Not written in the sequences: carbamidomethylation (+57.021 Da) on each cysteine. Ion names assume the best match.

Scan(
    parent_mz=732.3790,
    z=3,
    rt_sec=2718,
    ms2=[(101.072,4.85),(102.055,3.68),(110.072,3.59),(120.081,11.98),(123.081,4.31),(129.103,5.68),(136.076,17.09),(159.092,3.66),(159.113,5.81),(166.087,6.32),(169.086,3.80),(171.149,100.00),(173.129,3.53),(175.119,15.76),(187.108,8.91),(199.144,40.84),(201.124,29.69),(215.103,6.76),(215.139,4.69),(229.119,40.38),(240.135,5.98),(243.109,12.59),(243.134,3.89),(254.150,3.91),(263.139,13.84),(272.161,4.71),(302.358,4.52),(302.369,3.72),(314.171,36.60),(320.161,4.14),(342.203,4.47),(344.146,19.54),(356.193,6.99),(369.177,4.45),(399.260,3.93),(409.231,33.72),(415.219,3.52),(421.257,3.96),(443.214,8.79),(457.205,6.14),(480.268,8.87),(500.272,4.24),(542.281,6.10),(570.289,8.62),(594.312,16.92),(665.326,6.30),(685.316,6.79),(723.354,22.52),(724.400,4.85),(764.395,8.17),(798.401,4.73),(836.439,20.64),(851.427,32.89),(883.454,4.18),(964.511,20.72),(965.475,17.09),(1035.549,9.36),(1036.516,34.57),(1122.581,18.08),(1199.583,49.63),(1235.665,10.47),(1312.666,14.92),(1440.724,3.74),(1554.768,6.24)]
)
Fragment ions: 171.149 = a2, 1199.583 = y10, 199.144 = b2, 229.119 = internal DI, 314.171 = b3, 1036.516 = y9, 409.231 = y3, 201.124 = internal DI-CO, 723.354 = y6, 836.439 = y7, 344.146 = internal DID, 136.076 = Imm-Y, 965.475 = y8, 594.312 = y5, 175.119 = y1, 1312.666 = y11, 243.109 = internal NQ, 187.108 = internal VD-CO, 480.268 = y4, 443.214 = internal VDID, 356.193 = internal NQL, 215.103 = internal VD, 1554.768 = y13, 457.205 = internal DVNQ, 542.281 = b5, 101.072 = Imm-Q, 215.139 = internal EL-CO, 883.454 = b8, 243.134 = internal EL, 1440.724 = y12, 102.055 = Imm-E, 110.072 = Imm-H
Sequences that fit: {"VVDIDVNQLYAELENAPHR": "99%"}
Modifications: none | Chemical formula: C96H151N27O32 | Theoretical neutral mass: 2194.1018 Da | Explained intensity: 72% | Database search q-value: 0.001 | Protein's organism: Legionella pneumophila | Precursor neutral mass: 2194.115 Da | Order not shown by the fragments: I4-D5, P17-H18

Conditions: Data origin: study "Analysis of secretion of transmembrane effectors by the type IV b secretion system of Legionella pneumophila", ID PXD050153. Derived from Legionella pneumophila. Cleaved with trypsin. MS/MS on Q Exactive, fragmentation by HCD.